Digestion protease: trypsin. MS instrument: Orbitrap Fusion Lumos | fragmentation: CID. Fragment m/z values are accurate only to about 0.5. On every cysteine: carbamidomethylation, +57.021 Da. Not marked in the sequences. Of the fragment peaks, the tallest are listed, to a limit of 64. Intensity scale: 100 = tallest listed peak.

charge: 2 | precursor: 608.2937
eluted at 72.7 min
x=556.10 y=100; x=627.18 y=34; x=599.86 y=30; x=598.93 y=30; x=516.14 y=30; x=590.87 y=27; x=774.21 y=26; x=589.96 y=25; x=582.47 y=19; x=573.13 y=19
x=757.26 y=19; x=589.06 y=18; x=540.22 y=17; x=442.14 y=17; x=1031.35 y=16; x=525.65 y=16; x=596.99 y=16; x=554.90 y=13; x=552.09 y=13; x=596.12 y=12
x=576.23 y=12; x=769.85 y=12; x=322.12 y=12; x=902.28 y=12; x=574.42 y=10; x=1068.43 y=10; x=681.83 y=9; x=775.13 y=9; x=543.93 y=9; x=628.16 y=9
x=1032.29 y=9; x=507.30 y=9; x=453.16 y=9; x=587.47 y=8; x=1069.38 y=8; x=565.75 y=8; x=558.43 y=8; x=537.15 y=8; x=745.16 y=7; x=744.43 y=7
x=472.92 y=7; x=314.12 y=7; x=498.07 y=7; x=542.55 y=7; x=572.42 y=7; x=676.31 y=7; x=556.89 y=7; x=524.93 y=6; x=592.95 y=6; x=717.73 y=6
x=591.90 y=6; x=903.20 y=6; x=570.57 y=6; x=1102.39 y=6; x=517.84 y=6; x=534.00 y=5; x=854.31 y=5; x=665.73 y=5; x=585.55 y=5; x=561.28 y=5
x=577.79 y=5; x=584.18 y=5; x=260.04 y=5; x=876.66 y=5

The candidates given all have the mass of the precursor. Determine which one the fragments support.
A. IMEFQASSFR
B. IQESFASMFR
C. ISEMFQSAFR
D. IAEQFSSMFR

D, sequence IAEQFSSMFR. Matching the b and y ions to the spectrum gives 3 for A, 6 for B, 3 for C and 14 for D.

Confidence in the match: 0.99
Ions assigned:
322.12  y2
453.16  y3
540.22  y4
627.18  y5
774.21  y6
902.28  y7
1031.35  y8
516.14  y8++
1102.39  y9
442.14  b4
589.06  b5
676.31  b6
757.26  y6-NH3
507.30  y8-H2O++
745.16  b7-H2O
561.28  a5
628.16  y5 isotope
775.13  y6 isotope
903.20  y7 isotope
1032.29  y8 isotope